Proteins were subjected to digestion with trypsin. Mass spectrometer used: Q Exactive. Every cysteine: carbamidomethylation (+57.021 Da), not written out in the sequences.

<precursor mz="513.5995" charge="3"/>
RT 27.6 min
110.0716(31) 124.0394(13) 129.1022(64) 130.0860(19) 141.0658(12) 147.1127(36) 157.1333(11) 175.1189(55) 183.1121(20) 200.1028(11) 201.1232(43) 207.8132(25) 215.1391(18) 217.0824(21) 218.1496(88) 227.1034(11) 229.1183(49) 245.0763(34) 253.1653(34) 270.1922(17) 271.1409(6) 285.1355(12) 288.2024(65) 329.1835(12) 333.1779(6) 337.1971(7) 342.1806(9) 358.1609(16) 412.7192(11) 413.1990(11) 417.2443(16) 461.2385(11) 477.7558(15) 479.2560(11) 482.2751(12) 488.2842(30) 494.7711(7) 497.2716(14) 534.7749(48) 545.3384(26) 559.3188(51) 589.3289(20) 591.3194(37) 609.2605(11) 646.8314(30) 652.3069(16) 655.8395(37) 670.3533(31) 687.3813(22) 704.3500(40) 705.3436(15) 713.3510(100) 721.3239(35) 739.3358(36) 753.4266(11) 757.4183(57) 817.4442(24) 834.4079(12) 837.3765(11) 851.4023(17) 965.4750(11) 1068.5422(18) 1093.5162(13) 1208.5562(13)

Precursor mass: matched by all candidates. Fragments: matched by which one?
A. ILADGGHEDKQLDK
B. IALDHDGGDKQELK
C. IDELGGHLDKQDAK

Candidate C: IDELGGHLDKQDAK. Number of matched b and y ions: 2 for A, 3 for B and 15 for C.

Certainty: 99%
Marked peaks: 110.0716 [immonium H]; 129.1022 [y1-H2O+]; 130.0860 [y1-NH3+]; 147.1127 [y1+]; 201.1232 [a2+]; 217.0824 [internal DE-CO]; 218.1496 [y2+]; 229.1183 [b2+]; 245.0763 [internal DE]; 333.1779 [y3+]; 358.1609 [b3+]; 461.2385 [y4+]; 477.7558 [y8++]; 534.7749 [y10++]; 589.3289 [y5+]; 591.3194 [y11++]; 646.8314 [y12-H2O++]; 655.8395 [y12++]; 704.3500 [y6+]; 713.3510 [y13++]; 817.4442 [y7+]; 1068.5422 [y10+]